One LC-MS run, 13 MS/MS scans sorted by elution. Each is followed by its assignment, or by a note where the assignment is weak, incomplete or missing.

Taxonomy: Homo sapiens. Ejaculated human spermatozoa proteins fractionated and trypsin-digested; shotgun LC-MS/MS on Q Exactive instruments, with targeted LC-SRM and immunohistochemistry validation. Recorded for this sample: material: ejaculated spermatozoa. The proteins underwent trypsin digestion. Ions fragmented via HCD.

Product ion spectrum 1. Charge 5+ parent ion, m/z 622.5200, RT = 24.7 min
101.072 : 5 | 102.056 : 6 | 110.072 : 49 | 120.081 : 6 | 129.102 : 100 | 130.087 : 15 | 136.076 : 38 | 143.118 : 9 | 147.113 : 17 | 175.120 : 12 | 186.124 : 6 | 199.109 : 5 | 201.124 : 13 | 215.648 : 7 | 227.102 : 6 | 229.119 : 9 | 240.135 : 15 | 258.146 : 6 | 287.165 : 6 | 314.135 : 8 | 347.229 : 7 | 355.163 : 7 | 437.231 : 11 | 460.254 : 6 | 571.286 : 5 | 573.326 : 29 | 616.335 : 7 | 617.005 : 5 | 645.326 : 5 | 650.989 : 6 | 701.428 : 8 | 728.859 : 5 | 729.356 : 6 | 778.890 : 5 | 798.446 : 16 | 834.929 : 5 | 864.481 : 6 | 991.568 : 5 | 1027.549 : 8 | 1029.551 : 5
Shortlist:
- EKDLAVHQTGHN(+0.98)SGVIHSGIYYKPESLK, probability 50%
- EKDLAVHQ(+0.98)TGHNSGVIHSGIYYKPESLK, probability 35%
The doubt is over which residue is modified.
Annotation (first sequence): {"y1-18": 129.102, "Imm-H": 110.072, "Imm-Y": 136.076, "y5": 573.326, "y1": 147.113, "b2-18": 240.135, "y1-17": 130.087, "internal SL": 201.124, "internal DL": 229.119, "y8": 1027.549, "internal PES": 314.135, "y6": 701.428, "b3-18": 355.163, "y3": 347.229, "internal PE": 227.102, "y5^2": 287.165, "a1": 102.056, "y7": 864.481, "b2": 258.146, "internal PE-28": 199.109, "Imm-Q": 101.072}

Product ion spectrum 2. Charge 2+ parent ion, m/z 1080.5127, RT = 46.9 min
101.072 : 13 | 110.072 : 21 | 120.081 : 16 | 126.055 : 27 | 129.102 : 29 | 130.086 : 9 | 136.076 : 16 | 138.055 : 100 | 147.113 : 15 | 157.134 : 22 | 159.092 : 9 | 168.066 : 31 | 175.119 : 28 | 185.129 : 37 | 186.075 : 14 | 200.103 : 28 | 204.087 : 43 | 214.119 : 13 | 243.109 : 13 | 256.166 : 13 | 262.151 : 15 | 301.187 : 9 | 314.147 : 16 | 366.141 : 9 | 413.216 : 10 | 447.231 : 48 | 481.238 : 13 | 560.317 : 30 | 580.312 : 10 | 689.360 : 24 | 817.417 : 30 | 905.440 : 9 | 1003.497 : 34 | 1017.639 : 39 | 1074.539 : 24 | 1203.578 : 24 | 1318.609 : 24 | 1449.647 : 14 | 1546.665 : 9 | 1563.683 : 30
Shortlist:
- ALAQNVNMDEAWQELGQSR, probability 99%
Bond coverage: 14 of 18
Annotation: {"y4": 447.231, "b2": 185.129, "y8": 1003.497, "y13": 1563.683, "y7": 817.417, "y5": 560.317, "internal AQ": 200.103, "y1": 175.119, "y11": 1318.609, "y10": 1203.578, "y6": 689.360, "y9": 1074.539, "a2": 157.134, "internal AQN": 314.147, "y2": 262.151, "y12": 1449.647, "internal QN": 243.109, "Imm-Q": 101.072, "internal NV": 214.119, "b3": 256.166, "b5-17": 481.238, "b6-17": 580.312, "internal AQNV": 413.216, "Imm-W": 159.092, "y13-17": 1546.665}

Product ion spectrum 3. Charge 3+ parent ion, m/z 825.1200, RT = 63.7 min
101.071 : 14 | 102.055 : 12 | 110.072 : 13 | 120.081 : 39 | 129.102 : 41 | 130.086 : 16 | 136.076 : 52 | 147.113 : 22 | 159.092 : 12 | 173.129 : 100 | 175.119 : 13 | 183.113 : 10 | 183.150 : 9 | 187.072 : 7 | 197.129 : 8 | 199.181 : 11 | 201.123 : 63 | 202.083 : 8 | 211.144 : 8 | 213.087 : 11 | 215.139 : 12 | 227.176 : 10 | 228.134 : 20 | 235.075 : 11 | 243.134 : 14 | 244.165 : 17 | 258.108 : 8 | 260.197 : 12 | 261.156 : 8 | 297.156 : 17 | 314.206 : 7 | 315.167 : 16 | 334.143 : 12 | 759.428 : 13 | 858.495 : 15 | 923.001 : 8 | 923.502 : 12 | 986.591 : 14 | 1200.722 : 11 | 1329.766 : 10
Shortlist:
- SILNSLSGEELETLKVELEQLK as its M+1 isotope, probability 85%
Bond coverage: 10 of 21
Annotation: {"a2": 173.129, "b2": 201.123, "y1-18": 129.102, "y1": 147.113, "internal LN": 228.134, "internal LNS-18": 297.156, "internal LNS": 315.167, "y1-17": 130.086, "y7": 858.495, "y8": 986.591, "Imm-Q": 101.071, "internal EL": 243.134, "y6": 759.428, "Imm-E": 102.055, "y16^2+i": 923.502, "internal TL": 215.139, "y2": 260.197, "internal IL-28": 199.181, "y10": 1200.722, "b2-18": 183.113, "internal IL": 227.176, "y11": 1329.766, "y16^2": 923.001, "internal TL-18": 197.129, "internal NS": 202.083, "internal EQ": 258.108, "b3": 314.206, "internal GE": 187.072}

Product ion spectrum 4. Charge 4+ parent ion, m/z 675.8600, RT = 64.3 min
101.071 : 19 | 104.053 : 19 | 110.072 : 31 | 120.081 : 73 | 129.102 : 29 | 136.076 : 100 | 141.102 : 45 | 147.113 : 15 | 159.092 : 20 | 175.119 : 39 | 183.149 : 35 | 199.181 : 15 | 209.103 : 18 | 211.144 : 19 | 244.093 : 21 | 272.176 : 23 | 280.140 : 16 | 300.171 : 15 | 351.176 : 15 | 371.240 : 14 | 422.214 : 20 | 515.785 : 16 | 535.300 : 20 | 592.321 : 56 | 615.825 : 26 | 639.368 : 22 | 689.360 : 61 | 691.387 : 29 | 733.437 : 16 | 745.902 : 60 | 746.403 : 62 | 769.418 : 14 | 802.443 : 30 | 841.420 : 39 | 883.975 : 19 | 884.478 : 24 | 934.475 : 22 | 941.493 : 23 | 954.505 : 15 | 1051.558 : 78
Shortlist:
- AHAAALGVQDYLLFAEMLMQRPVR, probability 99%
Bond coverage: 16 of 23
Annotation: {"Imm-Y": 136.076, "Imm-F": 120.081, "y12^2+i": 746.403, "y11^2": 689.360, "y12^2": 745.902, "b7": 592.321, "y1": 175.119, "Imm-H": 110.072, "y13^2": 802.443, "b8": 691.387, "y10^2": 615.825, "y14^2+i": 884.478, "y15^2": 941.493, "b10": 934.475, "internal QD": 244.093, "b5": 422.214, "b6": 535.300, "y14^2": 883.975, "Imm-M": 104.053, "Imm-Q": 101.071, "b2": 209.103, "b3": 280.140, "y8^2": 515.785, "b4": 351.176, "y3": 371.240, "y6-17": 769.418}

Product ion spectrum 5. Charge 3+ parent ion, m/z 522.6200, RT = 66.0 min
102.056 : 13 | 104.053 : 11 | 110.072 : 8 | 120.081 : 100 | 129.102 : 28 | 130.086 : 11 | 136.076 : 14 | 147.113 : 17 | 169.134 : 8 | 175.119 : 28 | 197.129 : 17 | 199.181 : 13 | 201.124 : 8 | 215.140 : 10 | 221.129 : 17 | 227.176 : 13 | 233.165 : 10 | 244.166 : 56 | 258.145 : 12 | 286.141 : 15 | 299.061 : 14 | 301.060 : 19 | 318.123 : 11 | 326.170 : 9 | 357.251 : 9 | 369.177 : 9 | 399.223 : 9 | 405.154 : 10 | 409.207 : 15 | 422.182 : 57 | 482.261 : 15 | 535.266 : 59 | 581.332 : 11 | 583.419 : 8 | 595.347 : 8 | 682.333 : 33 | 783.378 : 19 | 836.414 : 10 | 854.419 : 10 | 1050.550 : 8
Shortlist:
- VN(+0.98)GILTLATFLSC(+57.02)R, probability 90%
Bond coverage: 6 of 13
Annotation: {"Imm-F": 120.081, "y4": 535.266, "y3": 422.182, "y5": 682.333, "y1": 175.119, "y6": 783.378, "internal LT-18": 197.129, "internal N(+0.98)GI": 286.141, "internal IL-28": 199.181, "internal IL": 227.176, "b6-18": 581.332, "y2-17": 318.123, "y7-18": 836.414, "internal LT": 215.140, "y3-17": 405.154, "y7": 854.419, "internal N(+0.98)GIL": 399.223, "internal LS": 201.124}

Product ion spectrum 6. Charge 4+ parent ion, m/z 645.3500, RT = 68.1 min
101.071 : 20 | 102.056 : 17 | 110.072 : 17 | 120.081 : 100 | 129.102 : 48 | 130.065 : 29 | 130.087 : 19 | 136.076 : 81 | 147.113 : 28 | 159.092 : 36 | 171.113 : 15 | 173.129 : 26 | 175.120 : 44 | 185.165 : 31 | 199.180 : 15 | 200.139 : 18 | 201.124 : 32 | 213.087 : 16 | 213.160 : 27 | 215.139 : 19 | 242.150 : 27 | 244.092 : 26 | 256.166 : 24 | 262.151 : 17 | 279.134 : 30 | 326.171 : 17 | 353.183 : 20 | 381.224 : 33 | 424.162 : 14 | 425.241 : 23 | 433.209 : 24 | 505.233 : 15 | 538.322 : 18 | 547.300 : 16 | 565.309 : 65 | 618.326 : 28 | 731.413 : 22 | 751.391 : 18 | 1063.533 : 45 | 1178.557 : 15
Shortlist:
- ETLVLYALGVVLQDPNTWPSPHK as its M+1 isotope, probability 90%
Bond coverage: 6 of 22
Annotation: {"Imm-Y": 136.076, "y5": 565.309, "y1-18": 129.102, "y9": 1063.533, "Imm-W": 159.092, "y3": 381.224, "internal LV-28": 185.165, "y1": 147.113, "internal LV": 213.160, "internal LQ": 242.150, "internal QD": 244.092, "internal GVV": 256.166, "b4-18": 425.241, "Imm-Q": 101.071, "y1-17": 130.087, "internal TL": 215.139, "y6": 751.391, "b5-18": 538.322, "Imm-H": 110.072, "b3-18": 326.171, "a1": 102.056, "b2-18": 213.087, "y5-18": 547.300, "internal LG": 171.113, "y10": 1178.557}

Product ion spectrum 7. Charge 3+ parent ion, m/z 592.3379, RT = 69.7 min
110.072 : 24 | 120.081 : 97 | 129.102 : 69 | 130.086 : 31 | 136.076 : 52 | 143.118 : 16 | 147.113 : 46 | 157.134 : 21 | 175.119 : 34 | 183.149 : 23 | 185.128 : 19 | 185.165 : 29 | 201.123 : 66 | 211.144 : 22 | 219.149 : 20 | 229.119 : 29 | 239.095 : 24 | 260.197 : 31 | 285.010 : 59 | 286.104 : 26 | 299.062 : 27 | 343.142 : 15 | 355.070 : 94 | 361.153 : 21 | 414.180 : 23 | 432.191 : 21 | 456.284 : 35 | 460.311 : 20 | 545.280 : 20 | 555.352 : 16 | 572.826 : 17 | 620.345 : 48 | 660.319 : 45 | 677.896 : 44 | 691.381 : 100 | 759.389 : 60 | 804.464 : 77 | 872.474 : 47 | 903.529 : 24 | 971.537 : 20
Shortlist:
- DTSLKDVLVLAC(+57.02)SLLK, probability 99%
Bond coverage: 9 of 15
Annotation: {"y6": 691.381, "y7": 804.464, "y1-18": 129.102, "b7": 759.389, "y5": 620.345, "b8": 872.474, "y1": 147.113, "b6": 660.319, "internal LKDV": 456.284, "y1-17": 130.086, "y2": 260.197, "b3-18": 286.104, "y8": 903.529, "internal LAC(+57.02)S": 432.191, "internal C(+57.02)SL": 361.153, "y4": 460.311, "b9": 971.537, "internal C(+57.02)SL-18": 343.142}

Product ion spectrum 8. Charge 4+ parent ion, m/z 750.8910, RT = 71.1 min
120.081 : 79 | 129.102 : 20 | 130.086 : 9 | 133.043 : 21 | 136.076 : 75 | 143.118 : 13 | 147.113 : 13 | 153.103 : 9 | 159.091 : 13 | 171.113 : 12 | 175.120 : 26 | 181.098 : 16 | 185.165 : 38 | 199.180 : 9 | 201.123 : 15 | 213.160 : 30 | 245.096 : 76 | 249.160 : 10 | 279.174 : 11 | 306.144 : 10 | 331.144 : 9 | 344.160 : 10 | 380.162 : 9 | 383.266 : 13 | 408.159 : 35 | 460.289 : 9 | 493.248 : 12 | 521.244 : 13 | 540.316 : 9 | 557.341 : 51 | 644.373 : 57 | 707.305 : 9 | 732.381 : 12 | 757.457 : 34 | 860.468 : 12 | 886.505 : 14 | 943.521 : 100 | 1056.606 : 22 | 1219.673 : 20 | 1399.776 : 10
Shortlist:
- LVIGLFC(+57.02)GLC(+57.02)TGFVPM(+15.99)YIGEISPTALR, probability 99%
Bond coverage: 13 of 26
Annotation: {"y9": 943.521, "Imm-F": 120.081, "internal PM(+15.99)": 245.096, "Imm-Y": 136.076, "y6": 644.373, "y5": 557.341, "a2": 185.165, "internal PM(+15.99)Y": 408.159, "y7": 757.457, "b2": 213.160, "y1": 175.120, "y10": 1056.606, "Imm-C(cam)": 133.043, "y11": 1219.673, "internal IS": 201.123, "y8": 886.505, "b4": 383.266, "internal PM(+15.99)YI": 521.244, "internal IG-28": 143.118, "b8": 860.468, "y13^2": 732.381, "internal IG": 171.113, "y5^2": 279.174, "internal TGF": 306.144, "y5-17": 540.316, "internal PM(+15.99)YIGE": 707.305, "internal C(+57.02)GL": 331.144, "y4": 460.289}

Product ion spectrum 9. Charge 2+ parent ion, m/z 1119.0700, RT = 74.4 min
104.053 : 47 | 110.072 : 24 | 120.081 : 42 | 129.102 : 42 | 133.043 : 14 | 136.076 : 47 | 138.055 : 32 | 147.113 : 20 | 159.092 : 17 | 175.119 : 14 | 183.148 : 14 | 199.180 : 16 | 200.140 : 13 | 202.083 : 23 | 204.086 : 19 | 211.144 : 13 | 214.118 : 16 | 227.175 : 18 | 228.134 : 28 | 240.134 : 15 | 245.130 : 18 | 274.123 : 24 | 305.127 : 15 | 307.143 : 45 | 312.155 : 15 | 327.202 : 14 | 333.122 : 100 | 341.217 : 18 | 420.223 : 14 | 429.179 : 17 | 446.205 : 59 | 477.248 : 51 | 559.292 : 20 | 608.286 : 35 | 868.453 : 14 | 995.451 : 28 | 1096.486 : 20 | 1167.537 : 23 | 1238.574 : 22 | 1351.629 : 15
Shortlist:
- NSMLIVNLLAATGGC(+57.02)LMGLC(+57.02)K as its M+1 isotope, probability 90%
Bond coverage: 14 of 20
Annotation: {"b3": 333.122, "b4": 446.205, "y4": 477.248, "Imm-M": 104.053, "y2": 307.143, "y1-18": 129.102, "y5": 608.286, "internal NL": 228.134, "y9": 995.451, "internal C(+57.02)L": 274.123, "b2": 202.083, "y11": 1167.537, "y12": 1238.574, "y10": 1096.486, "y1": 147.113, "b5": 559.292, "internal NLL": 341.217, "internal LI": 227.175, "internal ML": 245.130, "b4-17": 429.179, "internal VN": 214.118, "internal LI-28": 199.180, "a3": 305.127, "y13": 1351.629, "Imm-C(cam)": 133.043, "y3": 420.223, "b8-17": 868.453, "internal IVN": 327.202, "internal NL-28": 200.140}

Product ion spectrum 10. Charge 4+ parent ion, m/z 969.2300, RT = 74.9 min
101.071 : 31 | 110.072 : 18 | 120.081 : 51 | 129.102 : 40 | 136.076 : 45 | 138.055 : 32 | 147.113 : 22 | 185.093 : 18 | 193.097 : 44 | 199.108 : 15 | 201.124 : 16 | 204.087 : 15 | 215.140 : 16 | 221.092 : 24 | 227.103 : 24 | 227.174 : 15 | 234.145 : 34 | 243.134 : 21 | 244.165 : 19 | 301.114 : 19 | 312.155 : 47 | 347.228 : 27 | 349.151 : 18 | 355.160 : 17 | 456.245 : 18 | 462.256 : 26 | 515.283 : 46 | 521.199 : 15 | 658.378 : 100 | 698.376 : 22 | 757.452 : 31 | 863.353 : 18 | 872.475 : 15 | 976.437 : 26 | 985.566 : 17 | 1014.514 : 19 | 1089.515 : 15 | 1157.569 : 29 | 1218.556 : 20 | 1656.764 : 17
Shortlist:
- GYQGDPSSALLELLDPEQNANFLDHYLDVPVDLSK as its M+1 isotope, probability 90%
Bond coverage: 16 of 34
Annotation: {"y6": 658.378, "Imm-F": 120.081, "internal DVP": 312.155, "Imm-Y": 136.076, "a2": 193.097, "y1-18": 129.102, "y2": 234.145, "y7": 757.452, "Imm-Q": 101.071, "y20^2": 1157.569, "y3": 347.228, "y4": 462.256, "b10": 976.437, "internal PE": 227.103, "b2": 221.092, "y1": 147.113, "internal LE": 243.134, "b12": 1218.556, "internal QGD": 301.114, "b9": 863.353, "Imm-H": 110.072, "b3": 349.151, "internal PSSAL": 456.245, "internal PS": 185.093, "y9": 985.566, "internal PEQ": 355.160, "internal LE-28": 215.140, "internal LS": 201.124, "internal PE-28": 199.108, "b11": 1089.515, "internal LL": 227.174, "b5": 521.199, "y8": 872.475}

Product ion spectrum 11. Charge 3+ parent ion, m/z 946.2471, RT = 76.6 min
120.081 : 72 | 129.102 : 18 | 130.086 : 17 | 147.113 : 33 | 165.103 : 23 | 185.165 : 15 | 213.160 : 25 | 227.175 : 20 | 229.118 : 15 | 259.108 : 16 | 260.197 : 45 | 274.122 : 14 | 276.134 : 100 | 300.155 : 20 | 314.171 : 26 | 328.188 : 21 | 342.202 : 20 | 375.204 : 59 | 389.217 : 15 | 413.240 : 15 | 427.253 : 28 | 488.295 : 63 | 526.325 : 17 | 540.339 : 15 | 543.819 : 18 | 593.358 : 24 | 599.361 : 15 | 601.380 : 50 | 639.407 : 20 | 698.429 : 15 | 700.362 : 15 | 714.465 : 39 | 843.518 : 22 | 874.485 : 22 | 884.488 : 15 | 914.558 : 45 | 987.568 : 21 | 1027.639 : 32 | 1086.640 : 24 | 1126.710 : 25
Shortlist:
- FQVIIIC(+57.02)LVVLDALLVLAELILDLK, probability 99%
Bond coverage: 13 of 24
Annotation: {"b2": 276.134, "Imm-F": 120.081, "b3": 375.204, "b5": 601.380, "y8": 914.558, "y2": 260.197, "b6": 714.465, "y1": 147.113, "y9": 1027.639, "internal VVLD": 427.253, "internal LAE": 314.171, "internal VI": 213.160, "y10": 1126.710, "b9": 1086.640, "y7": 843.518, "b7": 874.485, "b8": 987.568, "internal VLD": 328.188, "internal ILD": 342.202, "internal II": 227.175, "internal LDA": 300.155, "y1-18": 129.102, "y1-17": 130.086, "b2-17": 259.108, "internal LD": 229.118, "internal VI-28": 185.165, "internal LDAL": 413.240, "internal IC(+57.02)": 274.122}

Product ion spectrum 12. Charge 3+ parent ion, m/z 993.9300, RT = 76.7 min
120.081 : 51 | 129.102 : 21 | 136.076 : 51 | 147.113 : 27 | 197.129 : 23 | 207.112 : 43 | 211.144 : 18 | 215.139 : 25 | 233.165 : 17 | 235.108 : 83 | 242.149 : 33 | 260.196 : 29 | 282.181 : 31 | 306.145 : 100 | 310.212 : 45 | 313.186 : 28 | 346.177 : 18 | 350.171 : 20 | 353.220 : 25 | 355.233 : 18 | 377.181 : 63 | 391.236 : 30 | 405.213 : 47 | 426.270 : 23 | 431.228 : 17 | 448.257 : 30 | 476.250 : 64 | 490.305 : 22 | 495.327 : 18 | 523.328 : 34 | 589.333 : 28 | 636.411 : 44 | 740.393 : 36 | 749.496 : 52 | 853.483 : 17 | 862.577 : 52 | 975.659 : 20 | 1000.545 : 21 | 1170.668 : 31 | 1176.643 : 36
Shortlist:
- AYAVAIPLAAGLLLLLFVGLFISYVMLK, probability 90%
Bond coverage: 13 of 27
Annotation: {"b3": 306.145, "b2": 235.108, "b5": 476.250, "Imm-Y": 136.076, "Imm-F": 120.081, "b4": 405.213, "a2": 207.112, "y6": 740.393, "internal AVA": 242.149, "internal AIP": 282.181, "y10": 1170.668, "y3": 391.236, "a5": 448.257, "y2": 260.196, "internal LAAG": 313.186, "b6": 589.333, "y1": 147.113, "internal PLAA": 353.220, "y4": 490.305, "y1-18": 129.102, "y8": 1000.545, "internal SYV": 350.171, "internal AVAI": 355.233, "internal IP": 211.144, "y7": 853.483}

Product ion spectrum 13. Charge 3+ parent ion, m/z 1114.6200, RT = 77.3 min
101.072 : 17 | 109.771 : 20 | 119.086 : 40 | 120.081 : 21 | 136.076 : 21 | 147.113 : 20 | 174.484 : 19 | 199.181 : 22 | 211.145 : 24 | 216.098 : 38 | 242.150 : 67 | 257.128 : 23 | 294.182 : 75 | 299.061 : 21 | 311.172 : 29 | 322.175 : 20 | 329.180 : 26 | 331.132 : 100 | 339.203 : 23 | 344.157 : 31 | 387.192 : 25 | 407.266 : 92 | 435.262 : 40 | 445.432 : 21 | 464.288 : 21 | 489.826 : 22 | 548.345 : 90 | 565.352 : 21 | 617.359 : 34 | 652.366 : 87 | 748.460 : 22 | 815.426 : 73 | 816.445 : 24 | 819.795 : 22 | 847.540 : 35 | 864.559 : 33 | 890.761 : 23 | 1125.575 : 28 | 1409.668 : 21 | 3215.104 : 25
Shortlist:
- QPIIISIVLQLSQQLSGIN(+0.98)AVFYYSTGIFK, probability 30%
- QPIIISIVLQLSQQ(+0.98)LSGINAVFYYSTGIFK, probability 20%
- QPIIISIVLQ(+0.98)LSQQLSGINAVFYYSTGIFK, probability 15%
- QPIIISIVLQLSQ(+0.98)QLSGINAVFYYSTGIFK, probability 15%
The doubt is over which residue is modified.
Annotation (first sequence): {"y3": 407.266, "b5-17": 548.345, "y6": 652.366, "y2": 294.182, "y7": 815.426, "internal LQ": 242.150, "b4-17": 435.262, "internal SQ": 216.098, "b8-17": 847.540, "b8": 864.559, "internal SQQ": 344.157, "internal QLS-18": 311.172, "y9": 1125.575, "internal QLS": 329.180, "internal PI": 211.145, "internal QQ": 257.128, "b3": 339.203, "b7-17": 748.460, "y4": 464.288, "Imm-Y": 136.076, "Imm-F": 120.081, "b3-17": 322.175, "y1": 147.113, "a1": 101.072}